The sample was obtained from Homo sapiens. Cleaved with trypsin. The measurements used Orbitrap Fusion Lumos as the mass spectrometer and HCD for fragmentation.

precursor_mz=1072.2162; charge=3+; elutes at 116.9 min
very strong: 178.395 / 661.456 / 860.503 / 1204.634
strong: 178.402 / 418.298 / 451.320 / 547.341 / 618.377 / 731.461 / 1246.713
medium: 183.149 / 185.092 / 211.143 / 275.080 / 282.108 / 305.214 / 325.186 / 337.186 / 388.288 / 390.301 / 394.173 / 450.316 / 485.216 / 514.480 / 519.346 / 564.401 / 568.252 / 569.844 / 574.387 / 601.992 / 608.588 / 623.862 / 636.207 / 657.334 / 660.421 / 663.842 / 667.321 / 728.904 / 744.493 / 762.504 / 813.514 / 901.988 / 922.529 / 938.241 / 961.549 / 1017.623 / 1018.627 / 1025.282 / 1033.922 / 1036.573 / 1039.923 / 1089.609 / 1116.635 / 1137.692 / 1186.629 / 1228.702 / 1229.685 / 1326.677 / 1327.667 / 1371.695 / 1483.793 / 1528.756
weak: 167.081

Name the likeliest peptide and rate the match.
(tmtpro)-LEAIETQDPS(ph)LGC(cam)GLPLNC(cam)TPIK(tmtpro) 0.99

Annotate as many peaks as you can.
y3 = 661.456; b8 = 1204.634; b5 = 860.503; y1 = 451.320; b4 = 731.461; b2 = 547.341; y8 = 1246.713; b1 = 418.298; b3 = 618.377; y4-H2O = 744.493; b7 = 1089.609; y4 = 762.504; y8-NH3 = 1229.685; int. LP-CO = 183.149; y8-H2O = 1228.702; int. PLN = 325.186; y8++ = 623.862; y2 = 564.401; b6 = 961.549; y6 = 1036.573; b11-H3PO4 = 1483.793; int. LP = 211.143; b8-H2O = 1186.629; y5 = 922.529; a2 = 519.346; int. PLNC(cam) = 485.216; whole tag = 305.214; a1 = 390.301; int. NC(cam) = 275.080

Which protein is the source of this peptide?
Histone chaperone ASF1B (ASF1B, Q9NVP2), residues 160 to 182.